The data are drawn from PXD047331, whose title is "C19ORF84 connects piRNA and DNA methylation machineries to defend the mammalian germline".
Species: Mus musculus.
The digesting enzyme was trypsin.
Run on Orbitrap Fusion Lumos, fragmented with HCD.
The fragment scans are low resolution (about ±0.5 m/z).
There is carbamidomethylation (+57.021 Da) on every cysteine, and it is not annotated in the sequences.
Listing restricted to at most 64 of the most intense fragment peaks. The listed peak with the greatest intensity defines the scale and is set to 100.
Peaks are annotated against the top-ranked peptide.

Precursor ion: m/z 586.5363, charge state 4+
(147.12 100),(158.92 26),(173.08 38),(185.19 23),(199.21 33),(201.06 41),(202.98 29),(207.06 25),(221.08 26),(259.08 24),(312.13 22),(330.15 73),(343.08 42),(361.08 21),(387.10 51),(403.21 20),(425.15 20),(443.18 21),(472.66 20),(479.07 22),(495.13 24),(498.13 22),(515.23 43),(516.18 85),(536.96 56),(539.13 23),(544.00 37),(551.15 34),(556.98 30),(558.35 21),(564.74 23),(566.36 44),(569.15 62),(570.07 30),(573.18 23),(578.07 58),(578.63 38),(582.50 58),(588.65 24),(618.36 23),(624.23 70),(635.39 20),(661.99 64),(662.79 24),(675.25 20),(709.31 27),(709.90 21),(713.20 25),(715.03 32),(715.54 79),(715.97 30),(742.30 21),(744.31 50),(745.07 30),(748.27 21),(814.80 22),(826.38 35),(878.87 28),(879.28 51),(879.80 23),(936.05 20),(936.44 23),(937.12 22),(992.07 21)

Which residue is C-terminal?
The residue is arginine (R).

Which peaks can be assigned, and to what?
472.66 -> y11+++ | 624.23 -> y15+++ | 992.07 -> y16++ +L | 661.99 -> y16+++ | 744.31 -> y18+++ +SC | 201.06 -> b2 +LS | 361.08 -> b3 +C | 343.08 -> b3-H2O | 173.08 -> a2 | 715.03 -> y5 or y17+++ | 814.80 -> b14++ or y13++ | 878.87 -> y14++ or b15++

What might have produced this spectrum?
LSCLIEIVHSDLFTQHDCR
Est. probability: 95%

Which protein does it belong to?
Dedicator of cytokinesis protein 1 (Dock1, Q8BUR4), residues 838 to 856.

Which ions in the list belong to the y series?
y11, y15, y16 and y18.

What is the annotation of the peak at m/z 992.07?
m/z 992.07 = y16++; the last 16 residues (LIEIVHSDLFTQHDCR), charge 2+.

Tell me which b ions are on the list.
b2 and b3.